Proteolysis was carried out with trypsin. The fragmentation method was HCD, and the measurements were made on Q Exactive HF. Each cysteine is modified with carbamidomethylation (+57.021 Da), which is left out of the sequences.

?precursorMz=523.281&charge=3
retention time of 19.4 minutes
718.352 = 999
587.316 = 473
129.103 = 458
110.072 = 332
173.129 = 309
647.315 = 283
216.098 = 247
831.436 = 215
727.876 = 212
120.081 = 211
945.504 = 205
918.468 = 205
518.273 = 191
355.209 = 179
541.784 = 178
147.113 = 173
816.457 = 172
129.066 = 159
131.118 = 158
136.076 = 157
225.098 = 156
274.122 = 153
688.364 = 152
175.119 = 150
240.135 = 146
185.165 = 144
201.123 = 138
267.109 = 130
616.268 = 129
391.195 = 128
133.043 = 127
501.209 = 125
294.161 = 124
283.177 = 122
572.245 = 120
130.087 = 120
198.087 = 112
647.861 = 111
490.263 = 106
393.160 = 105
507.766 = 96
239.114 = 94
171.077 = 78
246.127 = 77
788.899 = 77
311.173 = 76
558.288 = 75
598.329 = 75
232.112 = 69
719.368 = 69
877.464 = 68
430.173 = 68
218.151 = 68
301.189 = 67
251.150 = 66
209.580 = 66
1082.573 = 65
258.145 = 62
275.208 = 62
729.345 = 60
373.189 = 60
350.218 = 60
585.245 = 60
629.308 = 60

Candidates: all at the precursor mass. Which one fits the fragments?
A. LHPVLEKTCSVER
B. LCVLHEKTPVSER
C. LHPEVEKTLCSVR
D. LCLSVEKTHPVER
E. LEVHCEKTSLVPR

Candidate B: LCVLHEKTPVSER. Matched b and y fragment ions: 4 for A, 14 for B, 3 for C, 4 for D and 3 for E.

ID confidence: confident, 99%
Annotation:
immonium H	110.072
immonium C(cam)	133.043
y1	175.119
a2	246.127
b2	274.122
y5²⁺	294.161
internal-VLH	350.218
b3	373.189
y3	391.195
y4	490.263
y9²⁺	541.784
y5	587.316
y10²⁺	598.329
y11²⁺	647.861
y6	688.364
y12-NH3²⁺	719.368
y12²⁺	727.876
y7	816.457
y8	945.504